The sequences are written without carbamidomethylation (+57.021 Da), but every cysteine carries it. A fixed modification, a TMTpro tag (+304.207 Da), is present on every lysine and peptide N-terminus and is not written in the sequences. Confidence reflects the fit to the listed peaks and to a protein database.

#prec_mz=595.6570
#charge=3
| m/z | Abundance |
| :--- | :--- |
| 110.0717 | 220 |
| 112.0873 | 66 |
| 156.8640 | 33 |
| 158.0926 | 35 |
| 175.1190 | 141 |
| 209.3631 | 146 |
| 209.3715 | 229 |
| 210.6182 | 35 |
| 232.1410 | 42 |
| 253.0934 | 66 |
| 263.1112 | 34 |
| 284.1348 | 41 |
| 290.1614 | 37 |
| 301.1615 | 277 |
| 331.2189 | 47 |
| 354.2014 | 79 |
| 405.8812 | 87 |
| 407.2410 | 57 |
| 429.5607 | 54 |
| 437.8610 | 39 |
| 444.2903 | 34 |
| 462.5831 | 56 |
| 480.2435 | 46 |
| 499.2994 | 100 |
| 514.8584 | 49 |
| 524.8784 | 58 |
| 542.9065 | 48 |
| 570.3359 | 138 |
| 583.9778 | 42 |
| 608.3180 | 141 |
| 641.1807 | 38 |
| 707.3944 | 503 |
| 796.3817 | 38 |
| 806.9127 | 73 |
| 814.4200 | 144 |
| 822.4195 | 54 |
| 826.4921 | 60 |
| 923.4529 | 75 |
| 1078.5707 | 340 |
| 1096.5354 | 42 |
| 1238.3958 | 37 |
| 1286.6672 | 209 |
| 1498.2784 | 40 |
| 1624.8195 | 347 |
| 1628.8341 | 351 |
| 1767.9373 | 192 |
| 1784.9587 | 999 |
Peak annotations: 1784.9587 -> precursor, 707.3944 -> y7, 1078.5707 -> b6, 301.1615 -> y3, 110.0717 -> imm H, 1286.6672 -> b8, 608.3180 -> b7²⁺, 175.1190 -> y1, 570.3359 -> y6, 499.2994 -> y5, 354.2014 -> y7²⁺, 112.0873 -> imm R-NH3, 253.0934 -> int. HD, 826.4921 -> b4, 407.2410 -> int. HAVV, 822.4195 -> y8, 480.2435 -> y9²⁺, 1096.5354 -> y10, 232.1410 -> y2, 284.1348 -> y3-NH3, 158.0926 -> y1-NH3
Best hit: RVEHHDHAVVS[Dehydrated]GR (prob. 0.90)
Molecular formula: C70[13C]7H122N26[15N]2O21
Calculated mass: 1783.9515 Da
Explained intensity: 61%
Cleavages seen: 9 of 12
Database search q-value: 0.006
Taxon: Python bivittatus

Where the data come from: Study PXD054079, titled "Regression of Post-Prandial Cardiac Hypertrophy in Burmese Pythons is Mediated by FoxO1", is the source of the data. The sample was obtained from Python bivittatus. The sample was digested using trypsin. Recorded on Q Exactive HF-X. Fragment m/z values are singly charged equivalents where a charge could be assigned, and as recorded otherwise.